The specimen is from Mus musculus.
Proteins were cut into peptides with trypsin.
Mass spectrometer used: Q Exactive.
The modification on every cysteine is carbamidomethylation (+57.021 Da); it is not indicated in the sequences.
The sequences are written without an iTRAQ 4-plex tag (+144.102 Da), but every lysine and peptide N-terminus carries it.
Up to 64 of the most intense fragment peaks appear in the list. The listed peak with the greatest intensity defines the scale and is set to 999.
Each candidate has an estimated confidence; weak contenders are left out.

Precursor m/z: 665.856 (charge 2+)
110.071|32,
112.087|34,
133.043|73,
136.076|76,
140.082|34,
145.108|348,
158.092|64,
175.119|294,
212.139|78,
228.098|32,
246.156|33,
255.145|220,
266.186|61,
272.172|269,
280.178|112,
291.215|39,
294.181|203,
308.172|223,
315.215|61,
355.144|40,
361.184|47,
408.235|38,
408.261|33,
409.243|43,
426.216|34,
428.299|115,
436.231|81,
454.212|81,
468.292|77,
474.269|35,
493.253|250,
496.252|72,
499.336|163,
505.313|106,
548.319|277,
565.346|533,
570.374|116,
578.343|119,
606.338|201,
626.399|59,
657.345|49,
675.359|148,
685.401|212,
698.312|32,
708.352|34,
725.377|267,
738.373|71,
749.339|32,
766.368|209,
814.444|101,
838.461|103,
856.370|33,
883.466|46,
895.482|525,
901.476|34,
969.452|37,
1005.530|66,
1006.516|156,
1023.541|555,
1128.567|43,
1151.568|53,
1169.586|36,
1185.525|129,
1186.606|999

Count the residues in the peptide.
Peptide length = 10 residues.

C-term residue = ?
The residue is arginine (R).

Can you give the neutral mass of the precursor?
From (m/z − 1.00728) × 2 we get 1329.697 Da.

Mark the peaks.
175.119 -> y1 +R | 272.172 -> y2 +P | 468.292 -> y4 +PV | 565.346 -> y5 +P | 725.377 -> y6 +C | 838.461 -> y7 +L | 895.482 -> y8 +G | 1023.541 -> y9 +Q | 308.172 -> b1 +Y | 436.231 -> b2 +Q | 493.253 -> b3 +G | 606.338 -> b4 +L | 766.368 -> b5 +C | 158.092 -> y1-NH3 | 255.145 -> y2-NH3 | 548.319 -> y5-NH3 | 708.352 -> y6-NH3 | 1006.516 -> y9-NH3 | 749.339 -> b5-NH3 | 280.178 -> a1 | 408.235 -> a2 | 578.343 -> a4 | 738.373 -> a5 | 657.345 -> precursor-NH3 2+ | 294.181 -> internal PPV | 355.144 -> internal CPP | 454.212 -> internal CPPV | 112.087 -> R-NH3 immonium | 133.043 -> C(cam) immonium | 136.076 -> Y immonium | 145.108 -> cleaved tag

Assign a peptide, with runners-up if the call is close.
#1 YQGLCPPVPR (prob. 0.99)

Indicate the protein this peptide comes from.
Angiotensin-converting enzyme-like protein Ace3 (Ace3, D0G895), residues 486 to 495; the same sequence is also encoded elsewhere (other genes: 1).

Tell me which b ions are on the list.
b1, b2, b3, b4 and b5.

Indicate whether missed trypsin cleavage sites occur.
No, none.